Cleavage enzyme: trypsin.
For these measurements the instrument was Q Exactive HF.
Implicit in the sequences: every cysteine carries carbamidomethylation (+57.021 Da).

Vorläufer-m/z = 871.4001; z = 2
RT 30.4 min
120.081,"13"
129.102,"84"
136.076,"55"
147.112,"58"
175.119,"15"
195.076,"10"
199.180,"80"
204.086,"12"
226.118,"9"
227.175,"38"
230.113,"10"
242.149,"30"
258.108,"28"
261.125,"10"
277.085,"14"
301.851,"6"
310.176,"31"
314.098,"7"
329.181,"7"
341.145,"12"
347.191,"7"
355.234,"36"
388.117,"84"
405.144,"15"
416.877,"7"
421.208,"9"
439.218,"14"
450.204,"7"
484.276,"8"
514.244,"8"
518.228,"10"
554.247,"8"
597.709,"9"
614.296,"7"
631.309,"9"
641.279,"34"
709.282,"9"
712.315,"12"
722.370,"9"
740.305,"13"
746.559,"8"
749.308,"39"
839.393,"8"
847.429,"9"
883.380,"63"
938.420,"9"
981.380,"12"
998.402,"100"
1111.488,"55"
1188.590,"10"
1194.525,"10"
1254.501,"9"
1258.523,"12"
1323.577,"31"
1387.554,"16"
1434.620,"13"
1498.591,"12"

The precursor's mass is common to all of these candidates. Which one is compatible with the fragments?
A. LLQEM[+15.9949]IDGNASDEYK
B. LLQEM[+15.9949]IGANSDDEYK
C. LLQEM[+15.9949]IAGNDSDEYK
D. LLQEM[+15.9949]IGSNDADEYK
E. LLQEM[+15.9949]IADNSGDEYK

Pick A, LLQEM[+15.9949]IDGNASDEYK. Matched fragment ions of the b and y series: 15 for A, 12 for B, 13 for C, 13 for D and 12 for E.

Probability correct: 99%
Annotated peaks:
ion	m/z
y1-H2O	129.102
imm. Y	136.076
y1	147.112
a2	199.180
b2	227.175
int(QE-CO)	230.113
int(LQ)	242.149
int(QE)	258.108
int(M[+15.9949]I)	261.125
int(EM[+15.9949])	277.085
y2	310.176
b3	355.234
int(QEM[+15.9949])	405.144
y3-H2O	421.208
y3	439.218
b4	484.276
int(LQEM[+15.9949])	518.228
y4	554.247
b5	631.309
y5	641.279
y6	712.315
y13-H2O++	749.308
y8	883.380
y9-NH3	981.380
y9	998.402
y10	1111.488
y11-CH4SO	1194.525
y11	1258.523
y12	1387.554
y13-NH3	1498.591